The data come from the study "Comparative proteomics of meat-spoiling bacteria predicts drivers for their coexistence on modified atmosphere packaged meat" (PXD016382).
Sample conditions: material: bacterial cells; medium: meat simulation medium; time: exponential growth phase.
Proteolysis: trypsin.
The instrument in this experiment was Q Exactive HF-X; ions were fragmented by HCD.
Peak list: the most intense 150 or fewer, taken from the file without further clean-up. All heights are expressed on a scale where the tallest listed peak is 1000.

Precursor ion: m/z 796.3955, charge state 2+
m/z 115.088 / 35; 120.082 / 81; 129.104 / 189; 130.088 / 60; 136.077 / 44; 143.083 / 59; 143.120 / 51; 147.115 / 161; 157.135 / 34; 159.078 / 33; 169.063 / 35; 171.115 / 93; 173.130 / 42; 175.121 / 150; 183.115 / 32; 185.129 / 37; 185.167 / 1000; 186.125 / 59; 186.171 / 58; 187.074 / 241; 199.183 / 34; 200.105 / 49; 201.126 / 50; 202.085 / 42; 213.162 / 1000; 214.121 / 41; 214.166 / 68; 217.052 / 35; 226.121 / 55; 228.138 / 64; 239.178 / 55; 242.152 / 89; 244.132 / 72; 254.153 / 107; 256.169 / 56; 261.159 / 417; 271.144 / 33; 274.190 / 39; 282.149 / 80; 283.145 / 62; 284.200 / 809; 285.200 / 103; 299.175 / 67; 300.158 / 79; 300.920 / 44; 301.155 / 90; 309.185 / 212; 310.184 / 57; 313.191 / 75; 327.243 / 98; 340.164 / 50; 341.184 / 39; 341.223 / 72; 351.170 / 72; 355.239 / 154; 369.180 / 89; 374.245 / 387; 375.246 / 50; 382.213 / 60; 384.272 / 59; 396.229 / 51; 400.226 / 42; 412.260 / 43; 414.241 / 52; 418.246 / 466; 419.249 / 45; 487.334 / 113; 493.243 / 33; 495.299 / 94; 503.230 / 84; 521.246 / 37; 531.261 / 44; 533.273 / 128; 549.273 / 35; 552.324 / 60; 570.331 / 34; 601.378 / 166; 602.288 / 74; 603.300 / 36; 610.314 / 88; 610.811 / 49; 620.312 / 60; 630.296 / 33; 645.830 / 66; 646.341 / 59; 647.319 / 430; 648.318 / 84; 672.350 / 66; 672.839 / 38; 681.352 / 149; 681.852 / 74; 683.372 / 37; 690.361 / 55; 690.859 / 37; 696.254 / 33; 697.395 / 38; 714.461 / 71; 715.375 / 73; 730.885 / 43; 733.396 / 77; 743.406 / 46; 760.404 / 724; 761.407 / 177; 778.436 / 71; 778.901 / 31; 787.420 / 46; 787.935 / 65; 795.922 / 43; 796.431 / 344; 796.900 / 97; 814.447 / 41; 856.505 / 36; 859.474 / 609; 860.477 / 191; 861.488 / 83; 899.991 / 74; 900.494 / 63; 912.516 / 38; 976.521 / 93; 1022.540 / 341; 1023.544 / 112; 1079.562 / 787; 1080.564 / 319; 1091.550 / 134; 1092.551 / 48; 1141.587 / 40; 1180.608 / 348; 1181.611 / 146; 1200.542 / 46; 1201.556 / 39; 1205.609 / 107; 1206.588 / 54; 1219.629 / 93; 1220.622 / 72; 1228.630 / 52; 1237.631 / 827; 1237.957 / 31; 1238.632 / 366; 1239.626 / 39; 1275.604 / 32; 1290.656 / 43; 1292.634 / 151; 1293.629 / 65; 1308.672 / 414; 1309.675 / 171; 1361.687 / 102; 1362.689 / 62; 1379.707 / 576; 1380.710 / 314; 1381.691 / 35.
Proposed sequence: EGLSNDDM(ox)LNILNK
Conf.: 0.90
Mods: oxidation on M8
Theoretical neutral mass: 1590.7559 Da
Intensity explained: 15%
Cleavages seen: 11 of 13
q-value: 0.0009
Residues whose order the peaks leave open: E1-G2, D7-M8
Peak assignments: 129.104 [y1-H2O]; 130.088 [y1-NH3]; 147.115 [y1]; 159.078 [a2]; 169.063 [b2-H2O]; 187.074 [b2]; 244.132 [y2-NH3]; 261.159 [y2]; 282.149 [b3-H2O]; 300.158 [b3]; 369.180 [b4-H2O]; 374.245 [y3]; 375.246 [y3 M+1]; 487.334 [y4]; 601.378 [y5]; 603.300 [y10 2+]; 714.461 [y6]; 976.521 [y8]; 1091.550 [y9]; 1092.551 [y9 M+1]; 1200.542 [b11-H2O]; 1201.556 [b11-H2O M+1]; 1205.609 [y10]; 1228.630 [y11-CH4SO]; 1275.604 [y11-NH3]; 1292.634 [y11]; 1293.629 [y11 M+1]
Apparently also in the isolation window: IVAAGTGYVLNDGSVR (2+, m/z 796.43): 175.121 [y1]; 213.162 [b2]; 274.190 [y2]; 284.200 [b3]; 355.239 [b4]; 412.260 [b5]; 418.246 [y4]; 533.273 [y5]; 570.331 [b7]; 647.319 [y6]; 733.396 [b8]; 760.404 [y7]; 859.474 [y8]; 1022.540 [y9]; 1079.562 [y10]; 1180.608 [y11]; 1237.631 [y12]; 1308.672 [y13]; 1379.707 [y14]